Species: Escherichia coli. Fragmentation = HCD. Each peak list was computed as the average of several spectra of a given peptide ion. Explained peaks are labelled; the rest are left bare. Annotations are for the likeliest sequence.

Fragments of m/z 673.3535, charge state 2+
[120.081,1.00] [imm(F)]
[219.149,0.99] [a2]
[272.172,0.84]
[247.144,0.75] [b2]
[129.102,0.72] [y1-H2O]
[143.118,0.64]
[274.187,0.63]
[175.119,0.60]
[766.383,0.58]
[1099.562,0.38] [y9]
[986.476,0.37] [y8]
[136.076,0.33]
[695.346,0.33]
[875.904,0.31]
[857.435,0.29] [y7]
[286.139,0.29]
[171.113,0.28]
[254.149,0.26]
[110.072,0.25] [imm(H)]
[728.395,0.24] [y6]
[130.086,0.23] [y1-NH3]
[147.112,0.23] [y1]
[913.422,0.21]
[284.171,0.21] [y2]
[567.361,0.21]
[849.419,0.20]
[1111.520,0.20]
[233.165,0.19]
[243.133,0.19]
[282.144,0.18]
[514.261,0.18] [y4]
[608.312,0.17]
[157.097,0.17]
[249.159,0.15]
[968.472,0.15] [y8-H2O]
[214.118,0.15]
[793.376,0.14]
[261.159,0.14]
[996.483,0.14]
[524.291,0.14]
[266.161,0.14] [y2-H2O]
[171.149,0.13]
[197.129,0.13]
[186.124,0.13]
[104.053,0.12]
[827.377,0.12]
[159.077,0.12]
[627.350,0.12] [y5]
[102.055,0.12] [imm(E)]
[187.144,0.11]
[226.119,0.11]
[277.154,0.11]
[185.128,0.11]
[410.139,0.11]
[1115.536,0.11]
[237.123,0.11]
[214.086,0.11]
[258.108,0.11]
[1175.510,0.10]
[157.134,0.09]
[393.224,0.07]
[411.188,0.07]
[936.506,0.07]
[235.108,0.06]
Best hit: VFLEETLTEHK, 0.99
Chemical formula: C61H96N14O20
Calculated mass: 1344.6925 Da
Intensity explained: 39%
Bond coverage: 8 of 10
Protein match: Curved DNA-binding protein (cbpA, P36659)
Location: 126-136